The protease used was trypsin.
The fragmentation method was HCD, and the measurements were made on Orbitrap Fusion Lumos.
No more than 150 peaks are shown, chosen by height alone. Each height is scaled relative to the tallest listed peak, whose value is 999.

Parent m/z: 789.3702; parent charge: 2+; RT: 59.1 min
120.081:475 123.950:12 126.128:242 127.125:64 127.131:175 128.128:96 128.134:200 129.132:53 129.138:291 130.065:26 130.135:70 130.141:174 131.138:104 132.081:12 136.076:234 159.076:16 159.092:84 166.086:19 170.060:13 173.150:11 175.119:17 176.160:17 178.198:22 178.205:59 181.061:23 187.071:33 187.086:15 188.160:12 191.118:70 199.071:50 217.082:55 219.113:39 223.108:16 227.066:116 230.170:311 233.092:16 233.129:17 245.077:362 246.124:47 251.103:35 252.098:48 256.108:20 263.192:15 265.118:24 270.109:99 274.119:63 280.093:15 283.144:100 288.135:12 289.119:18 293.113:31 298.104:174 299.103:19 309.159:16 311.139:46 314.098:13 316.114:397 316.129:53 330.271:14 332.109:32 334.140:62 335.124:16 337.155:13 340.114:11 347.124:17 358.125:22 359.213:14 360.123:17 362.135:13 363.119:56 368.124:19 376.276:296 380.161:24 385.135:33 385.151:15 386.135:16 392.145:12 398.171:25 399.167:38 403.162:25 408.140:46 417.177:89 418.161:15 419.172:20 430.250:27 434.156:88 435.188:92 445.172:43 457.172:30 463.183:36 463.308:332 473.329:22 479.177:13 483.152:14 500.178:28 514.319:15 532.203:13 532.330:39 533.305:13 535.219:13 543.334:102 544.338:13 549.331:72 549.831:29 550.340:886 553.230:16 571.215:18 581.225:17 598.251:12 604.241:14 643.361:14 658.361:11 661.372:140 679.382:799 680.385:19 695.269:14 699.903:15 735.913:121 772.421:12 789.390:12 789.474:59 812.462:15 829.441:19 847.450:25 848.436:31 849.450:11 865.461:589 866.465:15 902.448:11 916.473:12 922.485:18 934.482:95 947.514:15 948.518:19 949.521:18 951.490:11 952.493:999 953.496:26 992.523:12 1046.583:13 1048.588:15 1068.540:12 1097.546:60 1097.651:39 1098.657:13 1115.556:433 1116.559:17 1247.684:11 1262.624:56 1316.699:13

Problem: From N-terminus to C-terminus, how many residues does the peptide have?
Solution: It contains 11 residues.

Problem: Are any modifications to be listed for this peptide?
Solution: Yes: a TMT 6/10/11-plex tag on K11.

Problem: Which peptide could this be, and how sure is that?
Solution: EDAFYSWESSK[TMT6plex]
Estimated confidence: secure

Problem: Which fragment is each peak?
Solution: y1+ = 376.276 | y2+ = 463.308 | y3+ = 550.340 | y4+ = 679.382 | y5+ = 865.461 | y6+ = 952.493 | y7+ = 1115.556 | y8+ = 1262.624 | b2+ = 245.077 | b3+ = 316.114 | b4+ = 463.183 | y3-H2O+ = 532.330 | y4-H2O+ = 661.372 | y5-H2O+ = 847.450 | y5-NH3+ = 848.436 | y6-H2O+ = 934.482 | y7-H2O+ = 1097.546 | b2-H2O+ = 227.066 | b3-H2O+ = 298.104 | b4-H2O+ = 445.172 | b6-H2O+ = 695.269 | a2+ = 217.082 | a4+ = 435.188 | internal DA-CO = 159.076 | internal DA = 187.071 | internal AF-CO = 191.118 | internal AF = 219.113 | internal YS-CO = 223.108 | internal YS-H2O = 233.092 | internal SW-CO = 246.124 | internal YS = 251.103 | internal SW-H2O = 256.108 | internal SW = 274.119 | internal FY-CO = 283.144 | internal WE-CO = 288.135 | internal FY = 311.139 | internal WE = 316.129 | internal DAF = 334.140 | internal FYS-H2O = 380.161 | internal SWE-H2O = 385.151 | internal FYS = 398.171 | internal SWE = 403.162 | imm(F) = 120.081 | imm(Y) = 136.076 | imm(W) = 159.092 | intact tag = 230.170 | reporter ion = 126.128 | reporter ion = 127.125 | reporter ion = 127.131 | reporter ion = 128.128 | reporter ion = 128.134 | reporter ion = 129.132 | reporter ion = 129.138 | reporter ion = 130.135 | reporter ion = 130.141 | reporter ion = 131.138 | y4+ iso1 = 680.385 | y5+ iso1 = 866.465 | y6+ iso1 = 953.496 | y7+ iso1 = 1116.559